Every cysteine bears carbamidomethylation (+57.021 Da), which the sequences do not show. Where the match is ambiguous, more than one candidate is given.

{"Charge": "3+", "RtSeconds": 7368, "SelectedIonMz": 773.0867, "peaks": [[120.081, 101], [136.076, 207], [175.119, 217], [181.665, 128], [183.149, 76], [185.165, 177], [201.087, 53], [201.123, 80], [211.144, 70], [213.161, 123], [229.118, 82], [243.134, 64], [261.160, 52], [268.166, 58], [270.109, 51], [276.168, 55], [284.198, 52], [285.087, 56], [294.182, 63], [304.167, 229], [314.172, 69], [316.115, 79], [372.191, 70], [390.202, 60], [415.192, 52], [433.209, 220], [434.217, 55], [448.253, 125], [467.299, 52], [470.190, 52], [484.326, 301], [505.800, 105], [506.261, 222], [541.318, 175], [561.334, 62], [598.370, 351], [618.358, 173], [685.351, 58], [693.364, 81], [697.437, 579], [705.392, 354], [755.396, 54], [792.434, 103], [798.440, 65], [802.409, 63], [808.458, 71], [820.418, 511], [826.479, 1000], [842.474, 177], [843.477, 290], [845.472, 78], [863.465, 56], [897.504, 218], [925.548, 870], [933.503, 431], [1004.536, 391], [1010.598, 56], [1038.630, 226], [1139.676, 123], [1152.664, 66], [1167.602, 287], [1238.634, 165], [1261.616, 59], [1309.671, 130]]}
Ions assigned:
175.119: y1 +R
484.326: y4 +PLV
598.370: y5 +N
697.437: y6 +V
826.479: y7 +E
925.548: y8 +V
1038.630: y9 +L
1139.676: y10 +T
304.167: b2 +LW[+3.9949]
433.209: b3 +E
693.364: b5 +LF
792.434: b6 +V
863.465: b7 +A
467.299: y4-NH3
808.458: y7-H2O
561.334: y10-H2O++
415.192: b3-H2O
1261.616: b11-H2O
276.168: a2
183.149: int. PL-CO
185.165: int. LV-CO
201.087: int. AE
201.123: int. VE-CO
211.144: int. PL
213.161: int. LV
229.118: int. VE
243.134: int. EL
261.160: int. LF
316.115: int. AED
372.191: int. ELF-H2O
390.202: int. ELF
120.081: immonium F
Interpretation: LW[+3.9949]ELFVAEDATLVEVNPLVR
Est. probability: 90%
PTMs: oxidation to kynurenine on W2; Monoisotopic mass: 2316.2365 Da; Error: +0.7 ppm; Share of listed intensity explained: 54%; Protein match: Succinate--CoA ligase [ADP-forming] subunit beta (sucC, P9WGC5); Position in protein: 176-195; Taxon: Mycobacterium tuberculosis

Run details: The specimen is from Mycobacterium tuberculosis H37Rv. Cleaved with trypsin. The measurements were made on Orbitrap Eclipse.